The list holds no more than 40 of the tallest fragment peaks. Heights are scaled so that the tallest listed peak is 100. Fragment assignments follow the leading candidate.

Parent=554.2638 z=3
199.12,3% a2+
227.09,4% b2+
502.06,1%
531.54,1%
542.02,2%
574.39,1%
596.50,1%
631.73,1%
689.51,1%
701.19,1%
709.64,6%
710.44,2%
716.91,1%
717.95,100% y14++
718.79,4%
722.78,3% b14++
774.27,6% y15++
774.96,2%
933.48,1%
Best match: LLGDDDVADSSAFHAK (confidence 99%)
Elemental formula: C71H109N19O27
Theoretical neutral mass: 1659.7740 Da
Error: -2.7 ppm
Explained intensity: 81%
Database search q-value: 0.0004
Protein: WD repeat-containing protein 62 (Wdr62, Q3U3T8)
Position in protein: 840-855
Organism: Mus musculus
Precursor neutral mass: 1659.770 Da
Stretches of unproven order: G3-H14, A15-K16

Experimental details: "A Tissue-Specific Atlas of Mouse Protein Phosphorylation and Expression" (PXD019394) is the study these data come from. Sample origin: Mus musculus. Conditions of this sample: run type: fraction series; material: testis; extract: phosphopeptides, SCX-IMAC enrichment; fraction: 11. Proteins were subjected to digestion with trypsin. Instrument: LTQ Orbitrap; fragmentation: CID. Low-resolution MS/MS; allow 0.5 m/z on fragment masses.